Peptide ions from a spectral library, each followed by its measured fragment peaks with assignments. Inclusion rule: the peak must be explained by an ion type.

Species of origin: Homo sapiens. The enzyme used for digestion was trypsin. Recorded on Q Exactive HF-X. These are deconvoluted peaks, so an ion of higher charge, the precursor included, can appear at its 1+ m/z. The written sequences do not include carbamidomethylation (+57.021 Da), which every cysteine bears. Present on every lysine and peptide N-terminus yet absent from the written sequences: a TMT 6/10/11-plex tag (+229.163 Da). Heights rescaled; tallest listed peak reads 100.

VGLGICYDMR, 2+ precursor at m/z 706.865
104.0530 / 6 <imm M>
133.0434 / 8 <imm C(cam)>
136.0761 / 12 <imm Y>
158.0929 / 7 <y1-NH3>
175.1195 / 27 <y1>
230.1710 / 91 <whole tag>
289.1338 / 9 <y2-NH3>
301.2447 / 16 <a1>
306.1604 / 100 <y2>
329.2399 / 14 <b1>
386.2613 / 21 <b2>
439.1292 / 9 <CYD internal>
471.3509 / 5 <a3>
499.3456 / 8 <b3>
556.3674 / 18 <b4>
641.4572 / 6 <a5>
669.4518 / 11 <b5>
829.4833 / 6 <b6>
1084.4956 / 10 <y9>
1107.5751 / 13 <b8>
1412.7277 / 17 <parent>
Reliability: confident, 99%